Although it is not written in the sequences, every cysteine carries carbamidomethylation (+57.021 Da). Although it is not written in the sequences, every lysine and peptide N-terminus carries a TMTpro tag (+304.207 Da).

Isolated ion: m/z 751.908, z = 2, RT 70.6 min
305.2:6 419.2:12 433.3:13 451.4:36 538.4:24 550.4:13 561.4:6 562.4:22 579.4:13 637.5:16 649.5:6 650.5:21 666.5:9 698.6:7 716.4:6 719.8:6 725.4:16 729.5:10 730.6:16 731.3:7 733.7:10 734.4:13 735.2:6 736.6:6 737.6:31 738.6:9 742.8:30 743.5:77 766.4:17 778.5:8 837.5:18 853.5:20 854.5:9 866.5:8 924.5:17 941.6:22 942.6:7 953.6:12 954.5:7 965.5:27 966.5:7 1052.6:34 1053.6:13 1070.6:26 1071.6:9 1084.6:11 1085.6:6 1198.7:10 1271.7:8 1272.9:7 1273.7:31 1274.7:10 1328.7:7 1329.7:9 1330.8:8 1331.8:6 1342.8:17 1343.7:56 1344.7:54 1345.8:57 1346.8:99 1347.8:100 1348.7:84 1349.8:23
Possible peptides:
1) NMSEAQSK (0.99)
Modified residues: only the fixed ones
Explained intensity: 27%
Taxon: Homo sapiens
Observed mass: 1501.801 Da
Labelled peaks:
305.2 6 ?
419.2 12 b1
433.3 13 y1-H2O
451.4 36 y1
538.4 24 y2
550.4 13 b2
561.4 6 ?
562.4 22 ?
579.4 13 ?
637.5 16 b3
649.5 6 y3-NH3
650.5 21 ?
666.5 9 y3
698.6 7 ?
716.4 6 ?
719.8 6 ?
725.4 16 ?
729.5 10 ?
730.6 16 ?
731.3 7 ?
733.7 10 ?
734.4 13 ?
735.2 6 ?
736.6 6 ?
737.6 31 y4
738.6 9 y4 13C
742.8 30 parent-H2O^2
743.5 77 ?
766.4 17 b4
778.5 8 ?
837.5 18 b5
853.5 20 ?
854.5 9 ?
866.5 8 y5
924.5 17 ?
941.6 22 ?
942.6 7 ?
953.6 12 y6
954.5 7 y6 13C
965.5 27 b6
966.5 7 b6 13C
1052.6 34 b7
1053.6 13 b7 13C
1070.6 26 ?
1071.6 9 ?
1084.6 11 y7
1085.6 6 y7 13C
1198.7 10 ?
1271.7 8 ?
1272.9 7 ?
1273.7 31 ?
1274.7 10 ?
1328.7 7 ?
1329.7 9 ?
1330.8 8 ?
1331.8 6 ?
1342.8 17 ?
1343.7 56 ?
1344.7 54 ?
1345.8 57 ?
1346.8 99 ?
1347.8 100 ?
1348.7 84 ?
1349.8 23 ?

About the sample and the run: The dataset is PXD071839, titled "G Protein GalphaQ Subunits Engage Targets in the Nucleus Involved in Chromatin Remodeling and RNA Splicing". The sample was prepared from Homo sapiens. Conditions of this sample: strain: HEK293A; material: cells; extract: streptavidin pulldown of biotinylated proteins; multiplexed conditions: Galphaq(Q209L)-TurboID, Galphaq(wild type)-TurboID, TurboID-CaaX control. Digest: trypsin. Mass spectrometer: Orbitrap Fusion. Fragmentation method: CID. The fragment scans are low resolution (about ±0.5 m/z).